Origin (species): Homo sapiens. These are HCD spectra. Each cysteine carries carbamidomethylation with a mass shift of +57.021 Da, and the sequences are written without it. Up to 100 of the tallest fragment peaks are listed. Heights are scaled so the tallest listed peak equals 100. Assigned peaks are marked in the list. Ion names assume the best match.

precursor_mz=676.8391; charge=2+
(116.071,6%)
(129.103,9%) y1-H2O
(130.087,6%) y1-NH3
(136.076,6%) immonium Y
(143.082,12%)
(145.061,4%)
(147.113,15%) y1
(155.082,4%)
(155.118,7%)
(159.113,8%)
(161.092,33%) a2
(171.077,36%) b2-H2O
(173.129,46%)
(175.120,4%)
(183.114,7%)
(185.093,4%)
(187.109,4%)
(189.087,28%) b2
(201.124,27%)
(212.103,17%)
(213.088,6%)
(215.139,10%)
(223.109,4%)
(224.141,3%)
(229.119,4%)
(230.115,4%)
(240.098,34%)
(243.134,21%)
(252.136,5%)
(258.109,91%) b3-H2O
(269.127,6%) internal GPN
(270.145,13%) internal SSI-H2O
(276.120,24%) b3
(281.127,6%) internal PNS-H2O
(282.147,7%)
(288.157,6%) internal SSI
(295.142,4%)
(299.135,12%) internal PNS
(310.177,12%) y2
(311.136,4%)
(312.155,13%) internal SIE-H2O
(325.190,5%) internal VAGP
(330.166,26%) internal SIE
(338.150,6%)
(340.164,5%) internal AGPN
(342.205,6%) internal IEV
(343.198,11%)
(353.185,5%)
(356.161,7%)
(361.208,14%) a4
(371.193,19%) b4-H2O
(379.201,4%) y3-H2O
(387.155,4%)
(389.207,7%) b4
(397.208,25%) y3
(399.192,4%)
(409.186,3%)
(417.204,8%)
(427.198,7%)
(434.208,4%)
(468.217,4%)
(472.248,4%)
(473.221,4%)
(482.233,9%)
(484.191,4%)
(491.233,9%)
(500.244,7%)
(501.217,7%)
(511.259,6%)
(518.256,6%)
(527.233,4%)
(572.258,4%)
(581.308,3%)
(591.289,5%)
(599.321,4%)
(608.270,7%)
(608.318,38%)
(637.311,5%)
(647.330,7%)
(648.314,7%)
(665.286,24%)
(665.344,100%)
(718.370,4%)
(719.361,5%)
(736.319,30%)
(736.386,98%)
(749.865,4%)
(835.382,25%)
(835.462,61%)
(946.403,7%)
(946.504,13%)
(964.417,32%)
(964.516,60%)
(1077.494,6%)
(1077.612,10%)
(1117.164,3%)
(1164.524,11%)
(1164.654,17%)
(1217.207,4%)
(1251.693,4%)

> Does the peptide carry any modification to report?
No modifications to list.

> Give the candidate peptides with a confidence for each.
TSSIEVAGPNSYK
Match probability: 0.99